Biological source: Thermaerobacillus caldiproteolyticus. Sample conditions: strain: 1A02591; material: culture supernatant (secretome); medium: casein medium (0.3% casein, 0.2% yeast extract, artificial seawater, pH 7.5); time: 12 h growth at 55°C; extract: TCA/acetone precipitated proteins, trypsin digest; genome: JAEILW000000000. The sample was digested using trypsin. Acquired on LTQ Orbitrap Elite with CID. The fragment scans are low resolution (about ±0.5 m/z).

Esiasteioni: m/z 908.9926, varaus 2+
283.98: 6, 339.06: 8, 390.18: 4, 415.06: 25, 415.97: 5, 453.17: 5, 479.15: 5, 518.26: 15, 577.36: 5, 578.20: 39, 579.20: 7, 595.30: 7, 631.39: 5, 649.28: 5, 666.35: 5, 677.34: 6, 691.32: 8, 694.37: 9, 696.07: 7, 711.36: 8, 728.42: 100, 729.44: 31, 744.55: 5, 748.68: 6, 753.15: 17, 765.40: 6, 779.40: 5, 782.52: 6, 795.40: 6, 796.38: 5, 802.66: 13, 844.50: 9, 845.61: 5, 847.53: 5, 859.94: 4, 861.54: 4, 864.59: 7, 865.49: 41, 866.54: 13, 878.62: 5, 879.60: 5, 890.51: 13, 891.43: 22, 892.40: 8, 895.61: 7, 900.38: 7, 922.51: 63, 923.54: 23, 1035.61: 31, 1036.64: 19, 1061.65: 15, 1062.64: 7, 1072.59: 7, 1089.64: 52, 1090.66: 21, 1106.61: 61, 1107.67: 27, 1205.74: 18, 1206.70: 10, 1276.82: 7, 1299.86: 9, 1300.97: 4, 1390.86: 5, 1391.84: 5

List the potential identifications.
VNVNGGAVALGHPIGASGAR
Chance of being right: 99%

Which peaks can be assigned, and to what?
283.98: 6 [?], 339.06: 8 [?], 390.18: 4 [y4], 415.06: 25 [?], 415.97: 5 [?], 453.17: 5 [?], 479.15: 5 [?], 518.26: 15 [y6], 577.36: 5 [?], 578.20: 39 [?], 579.20: 7 [?], 595.30: 7 [b7-NH3], 631.39: 5 [y7], 649.28: 5 [?], 666.35: 5 [?], 677.34: 6 [?], 691.32: 8 [?], 694.37: 9 [b8-NH3], 696.07: 7 [y16²⁺], 711.36: 8 [b8], 728.42: 100 [y8], 729.44: 31 [y8 iso1], 744.55: 5 [?], 748.68: 6 [?], 753.15: 17 [y17²⁺], 765.40: 6 [b9-NH3], 779.40: 5 [?], 782.52: 6 [b9], 795.40: 6 [?], 796.38: 5 [?], 802.66: 13 [y18²⁺], 844.50: 9 [?], 845.61: 5 [?], 847.53: 5 [y9-H2O], 859.94: 4 [?], 861.54: 4 [?], 864.59: 7 [?], 865.49: 41 [y9], 866.54: 13 [y9 iso1], 878.62: 5 [b10-NH3], 879.60: 5 [?], 890.51: 13 [?], 891.43: 22 [?], 892.40: 8 [?], 895.61: 7 [b10], 900.38: 7 [?], 922.51: 63 [y10], 923.54: 23 [y10 iso1], 1035.61: 31 [y11], 1036.64: 19 [y11 iso1], 1061.65: 15 [a12], 1062.64: 7 [?], 1072.59: 7 [b12-NH3], 1089.64: 52 [b12], 1090.66: 21 [b12 iso1], 1106.61: 61 [y12], 1107.67: 27 [y12 iso1], 1205.74: 18 [y13], 1206.70: 10 [y13 iso1], 1276.82: 7 [y14], 1299.86: 9 [b14], 1300.97: 4 [b14 iso1], 1390.86: 5 [y16], 1391.84: 5 [y16 iso1]

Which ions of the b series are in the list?
b8, b9, b10, b12 and b14.

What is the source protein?
acetyl-CoA C-acetyltransferase (HNR31_001210, A0A7V9Z5R7), residues 338 to 357.